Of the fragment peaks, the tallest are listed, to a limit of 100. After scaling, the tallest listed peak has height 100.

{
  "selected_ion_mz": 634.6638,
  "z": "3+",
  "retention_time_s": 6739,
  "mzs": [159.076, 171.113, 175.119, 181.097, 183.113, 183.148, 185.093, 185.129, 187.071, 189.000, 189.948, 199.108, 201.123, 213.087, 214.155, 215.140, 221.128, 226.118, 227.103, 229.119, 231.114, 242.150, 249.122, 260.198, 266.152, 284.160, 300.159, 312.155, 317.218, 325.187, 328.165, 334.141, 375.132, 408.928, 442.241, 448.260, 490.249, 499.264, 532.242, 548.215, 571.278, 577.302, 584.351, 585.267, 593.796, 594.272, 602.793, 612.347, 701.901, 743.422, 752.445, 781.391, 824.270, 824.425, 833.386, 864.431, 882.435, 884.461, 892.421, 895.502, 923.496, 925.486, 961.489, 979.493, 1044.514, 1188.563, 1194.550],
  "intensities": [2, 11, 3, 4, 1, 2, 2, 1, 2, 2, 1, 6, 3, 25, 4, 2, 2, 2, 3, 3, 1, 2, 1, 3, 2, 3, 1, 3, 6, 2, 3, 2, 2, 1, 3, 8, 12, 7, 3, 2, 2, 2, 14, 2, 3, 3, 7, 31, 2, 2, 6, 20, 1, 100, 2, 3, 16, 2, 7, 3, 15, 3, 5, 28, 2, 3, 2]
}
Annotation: 824.425 [b7], 612.347 [b5], 979.493 [y9], 213.087 [int PD], 781.391 [y7], 882.435 [y8], 923.496 [b8], 584.351 [a5], 490.249 [y9++], 171.113 [int GL], 448.260 [y4], 499.264 [b4], 317.218 [y3], 199.108 [int PT], 961.489 [y9-H2O], 181.097 [int PT-H2O], 312.155 [int PDV], 201.123 [int VE-CO], 532.242 [int PTFGE], 895.502 [a8], 260.198 [y2], 229.119 [int VE], 442.241 [b3], 864.431 [y8-H2O], 221.128 [int TF-CO], 375.132 [int GEMG], 334.141 [int FGE], 577.302 [y5], 185.093 [int PD-CO], 159.076 [int EG-CO], 187.071 [int EG], 231.114 [int TF-H2O], 249.122 [int TF]
Proposed sequence: [+57.0215]-RVEGLPDVPTFGEMGLK
Confidence: more likely than not, 65%
Close rivals: something else [less likely, 35%]
Neutral mass: 1900.970 Da

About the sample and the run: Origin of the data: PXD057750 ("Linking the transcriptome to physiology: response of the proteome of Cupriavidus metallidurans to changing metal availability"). The sample comes from Cupriavidus metallidurans CH34. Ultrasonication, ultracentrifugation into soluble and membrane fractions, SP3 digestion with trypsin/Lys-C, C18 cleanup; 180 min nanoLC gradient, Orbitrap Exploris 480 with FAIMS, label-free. Enzyme used for proteolysis: trypsin. Note that the data were acquired on Orbitrap Exploris 480 with HCD fragmentation.